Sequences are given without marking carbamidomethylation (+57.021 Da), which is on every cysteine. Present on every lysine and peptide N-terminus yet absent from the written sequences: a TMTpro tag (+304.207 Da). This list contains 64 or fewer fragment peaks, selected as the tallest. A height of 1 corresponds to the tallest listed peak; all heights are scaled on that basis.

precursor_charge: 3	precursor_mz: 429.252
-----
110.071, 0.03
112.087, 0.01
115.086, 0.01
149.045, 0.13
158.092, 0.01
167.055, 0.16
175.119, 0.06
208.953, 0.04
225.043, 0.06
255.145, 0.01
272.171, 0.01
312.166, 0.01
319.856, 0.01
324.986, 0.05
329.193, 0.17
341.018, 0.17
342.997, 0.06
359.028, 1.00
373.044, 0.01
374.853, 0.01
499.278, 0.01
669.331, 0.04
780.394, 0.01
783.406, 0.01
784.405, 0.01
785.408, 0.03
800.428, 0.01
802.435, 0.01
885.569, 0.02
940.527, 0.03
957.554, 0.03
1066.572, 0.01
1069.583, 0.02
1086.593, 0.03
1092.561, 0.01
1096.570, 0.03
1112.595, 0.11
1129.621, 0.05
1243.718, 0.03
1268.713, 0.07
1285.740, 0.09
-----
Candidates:
  RRPQDGPR | good
PTMs: only the fixed ones | Molecular formula: C47[13C]7H93N19[15N]2O15 | Backbone bonds with an ion: 4 of 7 | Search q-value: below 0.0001 | Residues the ladder does not order: R1-R2, P3-D5
Peak labels: 329.193 y(3); 1285.740 p; 175.119 y(1); 669.331 y(6); 940.527 b(5)-NH3; 957.554 b(5); 499.278 b(6)-NH3²⁺; 312.166 y(3)-NH3; 272.171 y(2); 112.087 imm R-NH3; 255.145 y(2)-NH3; 158.092 y(1)-NH3

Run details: Sample: Mus musculus. Conditions of this sample: material: chondrocytes; extract: total protein (unenriched); fraction: 05. Digestion enzyme: trypsin. Acquisition was done on Orbitrap Fusion Lumos.